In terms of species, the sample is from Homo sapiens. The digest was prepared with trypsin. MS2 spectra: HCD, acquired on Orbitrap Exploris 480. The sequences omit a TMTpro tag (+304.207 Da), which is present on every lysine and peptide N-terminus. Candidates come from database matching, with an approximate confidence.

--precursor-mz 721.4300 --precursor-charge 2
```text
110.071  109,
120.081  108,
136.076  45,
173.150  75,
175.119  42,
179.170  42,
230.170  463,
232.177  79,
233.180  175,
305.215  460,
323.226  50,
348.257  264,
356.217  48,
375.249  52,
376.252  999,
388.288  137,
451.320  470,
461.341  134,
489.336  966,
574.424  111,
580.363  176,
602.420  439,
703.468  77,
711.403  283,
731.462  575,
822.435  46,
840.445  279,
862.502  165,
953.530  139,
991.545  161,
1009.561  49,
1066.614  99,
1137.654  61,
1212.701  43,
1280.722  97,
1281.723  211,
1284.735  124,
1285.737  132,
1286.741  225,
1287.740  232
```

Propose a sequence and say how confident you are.
ALIEMEK (0.99)

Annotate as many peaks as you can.
376.252 [b1] | 489.336 [b2] | 731.462 [b4] | 451.320 [y1] | 305.215 [cleaved tag] | 602.420 [b3] | 711.403 [y3] | 840.445 [y4] | 348.257 [a1] | 580.363 [y2] | 862.502 [b5] | 991.545 [b6] | 953.530 [y5] | 461.341 [a2] | 574.424 [a3] | 1066.614 [y6] | 703.468 [a4] | 356.217 [int(LIE)] | 822.435 [y4-H2O]

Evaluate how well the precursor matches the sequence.
The theoretical m/z is 721.4326, which gives an error of -3.7 ppm.

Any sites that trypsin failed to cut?
The peptide contains none.

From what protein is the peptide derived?
Non-POU domain-containing octamer-binding protein (NONO, Q15233), residues 273 to 279.